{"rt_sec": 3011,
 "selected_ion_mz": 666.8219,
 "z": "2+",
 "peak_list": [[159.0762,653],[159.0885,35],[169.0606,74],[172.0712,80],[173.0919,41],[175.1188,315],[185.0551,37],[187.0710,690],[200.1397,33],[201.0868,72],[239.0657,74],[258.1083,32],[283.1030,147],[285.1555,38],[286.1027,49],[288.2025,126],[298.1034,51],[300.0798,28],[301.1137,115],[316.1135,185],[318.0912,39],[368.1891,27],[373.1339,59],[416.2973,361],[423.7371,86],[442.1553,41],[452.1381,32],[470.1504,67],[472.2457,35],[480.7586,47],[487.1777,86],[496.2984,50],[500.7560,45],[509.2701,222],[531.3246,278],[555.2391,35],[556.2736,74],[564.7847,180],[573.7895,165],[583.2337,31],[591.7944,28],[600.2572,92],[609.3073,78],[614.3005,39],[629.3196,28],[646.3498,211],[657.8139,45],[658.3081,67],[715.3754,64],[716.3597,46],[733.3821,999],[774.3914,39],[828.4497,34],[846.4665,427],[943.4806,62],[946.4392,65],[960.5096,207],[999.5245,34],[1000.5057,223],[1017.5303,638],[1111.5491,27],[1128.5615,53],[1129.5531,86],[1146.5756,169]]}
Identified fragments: 175.12 (y1), 288.20 (y2), 416.30 (y3), 531.32 (y4), 646.35 (y5), 733.38 (y6), 846.47 (y7), 423.74 (y7²⁺), 960.51 (y8), 480.76 (y8²⁺), 1017.53 (y9), 509.27 (y9²⁺), 1146.58 (y10), 573.79 (y10²⁺), 609.31 (y11²⁺), 187.07 (b2), 316.11 (b3), 373.13 (b4), 487.18 (b5), 600.26 (b6), 629.32 (y5-NH3), 715.38 (y6-H2O), 716.36 (y6-NH3), 828.45 (y7-H2O), 943.48 (y8-NH3), 472.25 (y8-NH3²⁺), 999.52 (y9-H2O), 1000.51 (y9-NH3), 500.76 (y9-NH3²⁺), 1128.56 (y10-H2O), 1129.55 (y10-NH3), 564.78 (y10-H2O²⁺), 169.06 (b2-H2O), 298.10 (b3-H2O), 470.15 (b5-NH3), 583.23 (b6-NH3), 159.08 (a2), 657.81 (parent-H2O²⁺), 658.31 (parent-NH3²⁺), 172.07 (int(GN)), 173.09 (int(AE-CO)), 201.09 (int(AE)), 258.11 (int(AEG)), 283.10 (int(EGN-H2O)), 285.16 (int(GNL)), 300.08 (int(SDD-H2O)), 301.11 (int(EGN)), 318.09 (int(SDD))
Proposed peptides: {"DAEGNLSDDKLR": "99%"}
PTMs: none | Calculated monoisotopic mass: 1331.6317 Da | Mass error: -1.9 ppm | Share of listed intensity explained: 92% | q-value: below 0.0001 | Order not fixed by the main ion series: none

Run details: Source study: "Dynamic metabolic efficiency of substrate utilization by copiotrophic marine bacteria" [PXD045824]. The study covers Alteromonas macleodii and Ruegeria pomeroyi DSS-3. The protein sample was treated with trypsin for digestion. Instrument | Orbitrap Fusion.